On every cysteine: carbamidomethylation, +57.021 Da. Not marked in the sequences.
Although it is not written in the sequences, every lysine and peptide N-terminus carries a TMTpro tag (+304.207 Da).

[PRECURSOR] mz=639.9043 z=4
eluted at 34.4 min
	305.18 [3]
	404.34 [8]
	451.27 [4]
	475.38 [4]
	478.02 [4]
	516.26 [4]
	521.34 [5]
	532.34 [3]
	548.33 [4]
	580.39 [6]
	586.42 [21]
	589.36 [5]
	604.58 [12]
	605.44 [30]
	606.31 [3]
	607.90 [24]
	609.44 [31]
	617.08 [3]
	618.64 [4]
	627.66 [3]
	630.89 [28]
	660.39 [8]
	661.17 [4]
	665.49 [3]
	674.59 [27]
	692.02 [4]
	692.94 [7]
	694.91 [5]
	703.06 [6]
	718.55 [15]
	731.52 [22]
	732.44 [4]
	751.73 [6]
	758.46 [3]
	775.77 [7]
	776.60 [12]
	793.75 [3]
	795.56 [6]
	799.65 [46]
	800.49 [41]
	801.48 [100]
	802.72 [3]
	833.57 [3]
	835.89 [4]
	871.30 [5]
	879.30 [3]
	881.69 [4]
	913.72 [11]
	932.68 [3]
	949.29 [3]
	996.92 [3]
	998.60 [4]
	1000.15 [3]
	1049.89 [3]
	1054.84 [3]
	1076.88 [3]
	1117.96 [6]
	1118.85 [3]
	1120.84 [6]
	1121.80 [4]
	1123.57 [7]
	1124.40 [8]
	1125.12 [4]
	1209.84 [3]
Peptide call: VAGGAAPSKPASAKK, almost certain, 99%
Elemental formula: C90[13C]28H202N22[15N]8O30
Precursor error: -1.0 ppm
Bonds covered: 10 of 14
Protein match: Nucleolar and coiled-body phosphoprotein 1 (NOLC1, Q14978)
Position in protein: 497-511
Organism: Homo sapiens
Observed mass: 2555.588 Da
Fragment annotation: 404.34 b1; 451.27 y1; 475.38 b2; 532.34 b3; 589.36 b4; 605.44 y6^2; 609.44 y9^3; 660.39 b5; 674.59 b9^2; 718.55 y14^3; 731.52 b6; 732.44 b6 13C; 758.46 b11^2; 801.48 b12^2; 913.72 y9^2; 949.29 y10^2; 1209.84 y6

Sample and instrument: The sample is from Homo sapiens. HEK293T lysate mixed with EGTA, CaCl2, MgCl2 or both, heated 42-62 °C, soluble fraction collected; reduced, alkylated, SP3 cleanup, LysC/trypsin digestion, TMTpro labelling, fractionation; Orbitrap Eclipse LC-MS/MS. Conditions of this sample: strain: HEK293T; material: cell lysate, soluble fraction after heating; treatment: thermal gradient 42-62 °C (PISA); fraction: 3. The digestion used trypsin. Tandem mass spectra were obtained on Orbitrap Eclipse by means of CID fragmentation. Fragment masses are of low resolution, good to about 0.5 m/z.